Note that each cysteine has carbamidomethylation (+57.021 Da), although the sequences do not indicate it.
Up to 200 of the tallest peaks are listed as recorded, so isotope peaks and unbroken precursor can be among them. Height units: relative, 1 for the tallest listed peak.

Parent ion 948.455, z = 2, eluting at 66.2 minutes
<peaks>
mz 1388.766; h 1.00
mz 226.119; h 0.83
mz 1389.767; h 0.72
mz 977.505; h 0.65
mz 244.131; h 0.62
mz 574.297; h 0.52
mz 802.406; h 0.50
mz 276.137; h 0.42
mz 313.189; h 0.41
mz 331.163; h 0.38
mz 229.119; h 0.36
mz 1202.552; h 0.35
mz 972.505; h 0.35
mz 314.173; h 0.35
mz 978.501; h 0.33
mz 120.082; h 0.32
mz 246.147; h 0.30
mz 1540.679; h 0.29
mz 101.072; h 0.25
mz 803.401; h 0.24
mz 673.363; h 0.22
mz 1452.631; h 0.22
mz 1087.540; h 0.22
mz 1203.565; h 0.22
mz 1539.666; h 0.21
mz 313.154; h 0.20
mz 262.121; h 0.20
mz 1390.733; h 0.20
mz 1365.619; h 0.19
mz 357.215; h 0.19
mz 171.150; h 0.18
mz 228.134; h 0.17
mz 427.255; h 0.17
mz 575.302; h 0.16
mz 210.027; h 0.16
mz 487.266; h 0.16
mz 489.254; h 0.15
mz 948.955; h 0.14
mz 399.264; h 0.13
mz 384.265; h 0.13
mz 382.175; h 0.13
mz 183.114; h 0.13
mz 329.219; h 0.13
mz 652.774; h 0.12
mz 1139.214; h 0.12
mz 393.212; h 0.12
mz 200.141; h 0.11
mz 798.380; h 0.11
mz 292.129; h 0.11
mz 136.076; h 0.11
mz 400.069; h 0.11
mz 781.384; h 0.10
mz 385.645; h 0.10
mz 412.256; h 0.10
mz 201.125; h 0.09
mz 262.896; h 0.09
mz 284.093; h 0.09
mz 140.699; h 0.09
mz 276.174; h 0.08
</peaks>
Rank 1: GSVISSYDDGIEVSRPTN, near certain, 99%
Theoretical neutral mass: 1894.8908 Da
Share of listed intensity explained: 39%
Bonds covered: 11 of 17
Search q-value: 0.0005
Neutral mass: 1894.895 Da
Cleavage: one end was not made by the enzyme
Ion assignments: 331.163 y3; 487.266 y4; 574.297 y5; 673.363 y6; 802.406 y7; 972.505 y9; 1087.540 y10; 1202.552 y11; 1365.619 y12; 1539.666 y14; 244.131 b3; 357.215 b4; 313.154 y3-H2O; 226.119 b3-H2O; 329.219 a4; 136.076 immonium Y; 575.302 y5 isotope; 1203.565 y11 isotope; 1540.679 y14 isotope

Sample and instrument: The sample analysed here came from Marchantia polymorpha. The sample was digested using trypsin. These are HCD spectra acquired on Q Exactive.